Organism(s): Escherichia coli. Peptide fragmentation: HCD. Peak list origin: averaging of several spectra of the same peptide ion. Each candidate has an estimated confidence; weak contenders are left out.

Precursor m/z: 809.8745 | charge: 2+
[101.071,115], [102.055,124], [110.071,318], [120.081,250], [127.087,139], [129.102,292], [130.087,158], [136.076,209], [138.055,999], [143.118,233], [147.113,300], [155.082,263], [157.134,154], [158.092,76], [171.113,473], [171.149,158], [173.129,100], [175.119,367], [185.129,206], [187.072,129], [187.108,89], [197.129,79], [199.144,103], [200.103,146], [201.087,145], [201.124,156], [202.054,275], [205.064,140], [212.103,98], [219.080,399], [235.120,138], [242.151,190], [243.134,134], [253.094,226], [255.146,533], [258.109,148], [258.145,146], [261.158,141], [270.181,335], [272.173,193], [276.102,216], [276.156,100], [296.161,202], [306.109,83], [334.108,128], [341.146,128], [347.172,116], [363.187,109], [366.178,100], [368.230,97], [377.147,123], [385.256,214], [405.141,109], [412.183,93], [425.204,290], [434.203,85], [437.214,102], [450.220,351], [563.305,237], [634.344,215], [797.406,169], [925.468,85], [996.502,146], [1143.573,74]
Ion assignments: imm. Q at 101.071; imm. E at 102.055; imm. F at 120.081; y1-H2O at 129.102; y1-NH3 at 130.087; imm. Y at 136.076; y1 at 147.113; b2-CH4SO at 155.082; b3-CH4SO at 212.103; b2 at 219.080; int(GEA) at 258.109; y2-H2O at 258.145; b3 at 276.102; y2 at 276.156; int(M[+15.9949]GE) at 334.108; b4-CH4SO at 341.146; int(FAQ) at 347.172; y3 at 363.187; a4 at 377.147; b4 at 405.141; b5-CH4SO at 412.183; int(AQYA) at 434.203; y4 at 450.220; y5 at 563.305; y6 at 634.344; y7 at 797.406; y8 at 925.468; y9 at 996.502; y10 at 1143.573
Best hit: AM[+15.9949]GEAFAQYALSSEK [secure, 99%]
Calculated mass: 1617.7345 Da | Explained intensity: 40% | Cleavages seen: 13 of 14 | Protein match: Methyl-accepting chemotaxis protein II (tar, P07017) | Species: Escherichia coli